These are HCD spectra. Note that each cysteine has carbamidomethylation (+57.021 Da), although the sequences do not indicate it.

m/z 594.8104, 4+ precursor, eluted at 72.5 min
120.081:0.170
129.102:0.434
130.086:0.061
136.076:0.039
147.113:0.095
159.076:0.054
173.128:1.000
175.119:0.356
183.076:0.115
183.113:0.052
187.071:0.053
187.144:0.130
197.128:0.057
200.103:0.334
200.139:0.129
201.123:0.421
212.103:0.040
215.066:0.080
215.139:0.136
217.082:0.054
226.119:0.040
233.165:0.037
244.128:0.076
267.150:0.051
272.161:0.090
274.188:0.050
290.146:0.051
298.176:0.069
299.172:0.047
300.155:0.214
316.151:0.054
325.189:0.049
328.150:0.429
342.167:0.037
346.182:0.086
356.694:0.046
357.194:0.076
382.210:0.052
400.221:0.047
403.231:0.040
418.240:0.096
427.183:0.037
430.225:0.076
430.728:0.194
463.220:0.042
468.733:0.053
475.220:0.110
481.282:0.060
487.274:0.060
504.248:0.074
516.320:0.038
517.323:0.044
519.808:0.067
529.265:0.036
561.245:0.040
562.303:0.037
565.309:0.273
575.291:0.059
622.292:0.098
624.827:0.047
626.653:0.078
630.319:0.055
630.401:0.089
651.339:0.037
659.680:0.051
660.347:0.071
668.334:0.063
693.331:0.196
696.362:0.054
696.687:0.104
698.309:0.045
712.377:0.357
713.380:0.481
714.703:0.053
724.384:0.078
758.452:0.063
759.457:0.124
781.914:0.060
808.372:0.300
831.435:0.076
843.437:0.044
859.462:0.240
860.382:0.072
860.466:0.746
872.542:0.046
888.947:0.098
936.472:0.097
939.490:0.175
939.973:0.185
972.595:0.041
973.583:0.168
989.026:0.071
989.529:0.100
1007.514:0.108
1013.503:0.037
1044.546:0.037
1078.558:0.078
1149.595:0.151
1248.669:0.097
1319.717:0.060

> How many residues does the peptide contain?
23 residues long.

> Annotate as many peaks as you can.
y1 = 175.119, y3 = 346.182, y4 = 475.220, y5 = 622.292, y6 = 693.331, y7 = 808.372, y8++ = 468.733, y9++ = 504.248, y11++ = 575.291, y12++ = 624.827, y13++ = 660.347, y14++ = 724.384, y15++ = 781.914, y16++ = 831.435, y17++ = 888.947, y18++ = 939.490, y18+++ = 626.653, y19+++ = 659.680, b2 = 201.123, b3 = 272.161, b4 = 400.221, y13-H2O++ = 651.339, b2-H2O = 183.113, b4-H2O = 382.210, b5-H2O = 481.282, b15-NH3++ = 712.377, b20-NH3++ = 1007.514, a2 = 173.128, internal AQV = 299.172, internal VTD = 316.151, F immonium = 120.081

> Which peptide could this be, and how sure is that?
{"SLAQVTDVDKAVAAAKDAFENGR": "99%"}

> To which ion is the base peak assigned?
The peak at m/z 173.128 is assigned to a2, which represents the first 2 residues (SL), charge 1+, minus CO.

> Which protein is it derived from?
Cytosolic 10-formyltetrahydrofolate dehydrogenase (ALDH1L1, O75891), residues 454 to 476.

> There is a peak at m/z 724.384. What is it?
The peak at m/z 724.384 belongs to y14++, i.e. the last 14 residues (KAVAAAKDAFENGR), charge 2+.